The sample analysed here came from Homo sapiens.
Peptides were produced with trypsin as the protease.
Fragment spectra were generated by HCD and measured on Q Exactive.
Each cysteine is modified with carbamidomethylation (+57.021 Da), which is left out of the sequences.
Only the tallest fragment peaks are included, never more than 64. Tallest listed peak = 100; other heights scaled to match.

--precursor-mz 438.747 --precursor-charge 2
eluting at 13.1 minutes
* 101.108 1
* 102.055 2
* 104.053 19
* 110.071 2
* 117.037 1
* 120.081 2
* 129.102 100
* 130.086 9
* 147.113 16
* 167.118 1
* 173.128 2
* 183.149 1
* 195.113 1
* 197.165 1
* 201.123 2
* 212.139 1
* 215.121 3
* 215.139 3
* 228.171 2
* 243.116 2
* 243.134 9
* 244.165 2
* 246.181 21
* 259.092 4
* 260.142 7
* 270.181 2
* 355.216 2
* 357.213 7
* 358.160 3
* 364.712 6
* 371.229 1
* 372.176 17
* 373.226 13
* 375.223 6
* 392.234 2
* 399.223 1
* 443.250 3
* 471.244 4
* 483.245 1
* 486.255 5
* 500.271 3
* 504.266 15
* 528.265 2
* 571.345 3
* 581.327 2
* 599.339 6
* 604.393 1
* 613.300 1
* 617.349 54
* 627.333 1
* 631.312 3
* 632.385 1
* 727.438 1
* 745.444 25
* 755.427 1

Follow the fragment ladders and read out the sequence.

The precursor at m/z 438.747, charge 2+, has a neutral mass of 875.479 Da.

y ions: C-terminus first, starting mass water plus a proton (19.018):
y1 147.113: +128.095 = K
y2 246.181: +99.068 = V
y3 375.223: +129.042 = E
y4 504.266: +129.043 = E
y5 617.349: +113.083 = L/I
y6 745.444: +128.095 = K
Remainder from the last y ion to MH+: 131.04 = M

b-ion ladder, read starting at the N-terminus, from a single proton (1.007):
b2 260.142: +259.135 = a gap (could be K + M, in either order)
b3 373.226: +113.084 = L/I
b5 631.312: +258.086 = tentatively E + E
From the final b ion to the full peptide (MH+, water subtracted): 227.16 = a gap (could be K + V, in either order)

The spectrum is assigned to MKIEEVK, calculated mass 875.479 Da. Note that the steps do not separate L from I.

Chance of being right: 0.99
Fragment annotation:
129.102: y1-H2O+
617.349: y5+
745.444: y6+
246.181: y2+
104.053: immonium M
372.176: int. IEE
147.113: y1+
504.266: y4+
373.226: b3+
130.086: y1-NH3+
243.134: int. IE
260.142: b2+
357.213: y3-H2O+
375.223: y3+
599.339: y5-H2O+
364.712: y6-NH3++
486.255: y4-H2O+
259.092: int. EE
471.244: int. IEEV
500.271: int. KIEE
631.312: b5+
358.160: int. EEV
215.139: int. IE-CO
243.116: b2-NH3+
228.171: y2-H2O+
102.055: immonium E
355.216: b3-H2O+
101.108: immonium K
727.438: y6-H2O+
613.300: b5-H2O+
371.229: int. KIE